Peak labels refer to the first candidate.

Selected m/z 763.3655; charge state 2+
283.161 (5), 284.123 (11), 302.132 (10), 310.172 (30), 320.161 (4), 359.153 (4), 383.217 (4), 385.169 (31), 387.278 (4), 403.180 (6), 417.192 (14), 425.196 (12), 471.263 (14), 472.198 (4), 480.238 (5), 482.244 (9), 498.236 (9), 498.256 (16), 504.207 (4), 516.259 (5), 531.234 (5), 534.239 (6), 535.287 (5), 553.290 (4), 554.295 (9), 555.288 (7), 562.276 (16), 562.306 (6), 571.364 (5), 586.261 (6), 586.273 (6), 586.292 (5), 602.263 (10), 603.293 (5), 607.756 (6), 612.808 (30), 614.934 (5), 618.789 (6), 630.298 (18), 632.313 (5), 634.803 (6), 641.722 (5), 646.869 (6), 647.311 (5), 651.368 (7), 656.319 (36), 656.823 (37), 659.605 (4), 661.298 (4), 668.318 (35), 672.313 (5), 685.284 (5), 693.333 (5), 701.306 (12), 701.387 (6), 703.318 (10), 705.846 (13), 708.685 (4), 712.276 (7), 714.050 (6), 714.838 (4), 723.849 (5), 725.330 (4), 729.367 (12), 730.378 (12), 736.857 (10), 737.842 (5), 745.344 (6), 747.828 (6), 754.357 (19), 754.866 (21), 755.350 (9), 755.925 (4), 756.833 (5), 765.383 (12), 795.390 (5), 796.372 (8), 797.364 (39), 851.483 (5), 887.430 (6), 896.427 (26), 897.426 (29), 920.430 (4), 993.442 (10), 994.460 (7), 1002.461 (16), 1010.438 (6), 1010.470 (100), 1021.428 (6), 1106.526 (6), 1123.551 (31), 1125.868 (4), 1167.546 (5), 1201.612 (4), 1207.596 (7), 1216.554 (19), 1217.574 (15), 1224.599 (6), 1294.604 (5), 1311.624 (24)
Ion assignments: b3-H2O (284.123), b3 (302.132), y2 (310.172), internal DKD (359.153), b4-H2O (385.169), b4 (403.180), y3 (425.196), b5-H2O (498.256), b5 (516.259), y4-H2O (535.287), y4 (553.290), y9++ (562.276), y10++ (612.808), b6 (630.298), y11-H2O++ (647.311), y11++ (656.319), y11++ M+1 (656.823), y5 (668.318), y12++ (705.846), b7 (729.367), precursor-H2O++ (754.357), y6 (797.364), y7 (896.427), y8-NH3 (993.442), y8 (1010.470), y9-NH3 (1106.526), y9 (1123.551), b11 (1216.554), y10 (1224.599), y11-NH3 (1294.604), y11 (1311.624)
Hits:
* DVSTLNVEDKDYK | confident
PTMs: none
Elemental formula: C65H104N16O26
Calculated monoisotopic mass: 1524.7308 Da
Error: -9.4 ppm
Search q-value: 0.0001
Measured neutral mass: 1524.716 Da

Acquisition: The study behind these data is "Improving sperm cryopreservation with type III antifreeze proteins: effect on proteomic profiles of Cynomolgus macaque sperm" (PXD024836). Sample details: organism: Macaca fascicularis; material: sperm. For digestion, trypsin was used. Analysis was carried out on timsTOF Pro.